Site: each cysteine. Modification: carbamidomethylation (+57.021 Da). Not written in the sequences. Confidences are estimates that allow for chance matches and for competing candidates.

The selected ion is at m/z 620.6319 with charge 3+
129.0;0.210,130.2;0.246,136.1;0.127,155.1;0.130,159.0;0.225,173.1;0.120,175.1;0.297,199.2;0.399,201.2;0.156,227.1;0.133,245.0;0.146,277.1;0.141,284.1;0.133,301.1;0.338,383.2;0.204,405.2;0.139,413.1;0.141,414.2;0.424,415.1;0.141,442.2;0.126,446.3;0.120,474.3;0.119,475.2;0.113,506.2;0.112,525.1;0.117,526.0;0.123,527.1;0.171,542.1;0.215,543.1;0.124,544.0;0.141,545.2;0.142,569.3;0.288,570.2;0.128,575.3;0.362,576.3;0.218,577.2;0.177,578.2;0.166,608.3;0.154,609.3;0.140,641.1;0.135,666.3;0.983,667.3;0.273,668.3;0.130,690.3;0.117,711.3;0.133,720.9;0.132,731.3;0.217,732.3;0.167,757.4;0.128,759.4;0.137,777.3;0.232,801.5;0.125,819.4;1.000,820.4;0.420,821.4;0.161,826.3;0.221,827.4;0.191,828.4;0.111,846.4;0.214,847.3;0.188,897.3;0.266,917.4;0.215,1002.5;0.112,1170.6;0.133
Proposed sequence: YHLYISWACPWAHR
Probability: 99%
PTMs: only the fixed ones; Error: +0.7 ppm; Intensity explained: 34%; Bonds covered: 10 of 13; Protein match: Glutathione S-transferase-like (Tery_4511, Q10W78); Organism: Trichodesmium erythraeum; Measured neutral mass: 1858.874 Da; Residues the ladder does not order: Y1-H2, Y4-I5, A12-H13
Assigned peaks: Y immonium (136.1), W immonium (159.0), y1 (175.1), b2 (301.1), y3 (383.2), b3 (414.2), b3 iso1 (415.1), y4 (569.3), y4 iso1 (570.2), y5 (666.3), y5 iso1 (667.3), b5 (690.3), b6-H2O (759.4), b6 (777.3), y6 (826.3), y7 (897.3), y9 (1170.6)

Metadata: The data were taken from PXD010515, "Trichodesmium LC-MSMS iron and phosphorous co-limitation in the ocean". organism=Trichodesmium erythraeum IMS101. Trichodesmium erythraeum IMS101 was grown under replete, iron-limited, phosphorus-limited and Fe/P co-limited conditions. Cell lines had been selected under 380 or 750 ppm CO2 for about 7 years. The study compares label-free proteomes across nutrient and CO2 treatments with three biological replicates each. Sample conditions: strain: IMS101. The protease used was trypsin. The data come from Orbitrap Fusion. Fragment m/z values are accurate only to about 0.5.